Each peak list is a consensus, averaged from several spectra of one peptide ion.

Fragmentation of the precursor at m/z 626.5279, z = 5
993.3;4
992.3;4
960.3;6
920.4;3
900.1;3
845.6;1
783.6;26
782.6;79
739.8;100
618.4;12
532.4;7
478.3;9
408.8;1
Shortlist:
  [iTRAQ4plex]-LEGDRESTLGFVDLLRDDYVEK[iTRAQ4plex]DR (prob. 60%)
Peak assignments:
993.3;4 <?>
992.3;4 <y15²⁺>
960.3;6 <?>
920.4;3 <?>
900.1;3 <?>
845.6;1 <?>
783.6;26 <?>
782.6;79 <b13²⁺>
739.8;100 <?>
618.4;12 <?>
532.4;7 <?>
478.3;9 <?>
408.8;1 <?>

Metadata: This one is from Arabidopsis thaliana. Fragmented by CID. The fragment scans are low resolution (about ±0.5 m/z).